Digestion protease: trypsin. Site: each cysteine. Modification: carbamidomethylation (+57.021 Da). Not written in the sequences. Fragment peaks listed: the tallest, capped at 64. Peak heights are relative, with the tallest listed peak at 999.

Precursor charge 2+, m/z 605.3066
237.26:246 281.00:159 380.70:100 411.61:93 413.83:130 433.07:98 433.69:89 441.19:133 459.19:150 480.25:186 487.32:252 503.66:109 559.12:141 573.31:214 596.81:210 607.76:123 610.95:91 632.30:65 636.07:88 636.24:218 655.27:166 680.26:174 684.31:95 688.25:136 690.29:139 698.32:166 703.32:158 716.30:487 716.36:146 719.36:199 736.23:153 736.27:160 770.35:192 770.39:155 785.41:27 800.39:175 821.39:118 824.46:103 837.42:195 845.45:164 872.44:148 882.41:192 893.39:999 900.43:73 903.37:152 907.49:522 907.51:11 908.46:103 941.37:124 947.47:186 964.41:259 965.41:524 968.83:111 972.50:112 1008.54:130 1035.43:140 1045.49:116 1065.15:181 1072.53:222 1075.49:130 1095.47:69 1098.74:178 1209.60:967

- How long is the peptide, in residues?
  Length: 11 residues.

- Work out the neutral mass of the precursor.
  A neutral mass of 1208.599 Da follows from (m/z − 1.00728) × 2.

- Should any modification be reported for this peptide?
  The answer is yes: oxidation on M3.

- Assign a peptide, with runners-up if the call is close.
  HTM(+15.99)YSSGIAVK (confident)

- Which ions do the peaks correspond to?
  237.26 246 n/a
281.00 159 n/a
380.70 100 n/a
411.61 93 n/a
413.83 130 n/a
433.07 98 n/a
433.69 89 n/a
441.19 133 n/a
459.19 150 n/a
480.25 186 n/a
487.32 252 y5
503.66 109 n/a
559.12 141 n/a
573.31 214 n/a
596.81 210 n/a
607.76 123 n/a
610.95 91 n/a
632.30 65 n/a
636.07 88 n/a
636.24 218 b5
655.27 166 n/a
680.26 174 n/a
684.31 95 n/a
688.25 136 n/a
690.29 139 n/a
698.32 166 n/a
703.32 158 n/a
716.30 487 b7-CH4SO
716.36 146 n/a
719.36 199 n/a
736.23 153 n/a
736.27 160 n/a
770.35 192 n/a
770.39 155 n/a
785.41 27 n/a
800.39 175 n/a
821.39 118 n/a
824.46 103 n/a
837.42 195 n/a
845.45 164 n/a
872.44 148 n/a
882.41 192 n/a
893.39 999 b8
900.43 73 n/a
903.37 152 n/a
907.49 522 y9-CH4SO
907.51 11 n/a
908.46 103 n/a
941.37 124 n/a
947.47 186 n/a
964.41 259 b9
965.41 524 n/a
968.83 111 n/a
972.50 112 n/a
1008.54 130 y10-CH4SO
1035.43 140 n/a
1045.49 116 n/a
1065.15 181 n/a
1072.53 222 y10
1075.49 130 n/a
1095.47 69 n/a
1098.74 178 n/a
1209.60 967 n/a

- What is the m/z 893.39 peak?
  m/z 893.39 is b8: the first 8 residues (HTMYSSGI), charge 1+.

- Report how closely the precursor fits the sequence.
  Compared with the calculated m/z (605.3003), the error amounts to +10.5 ppm.

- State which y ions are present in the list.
  y5 and y10.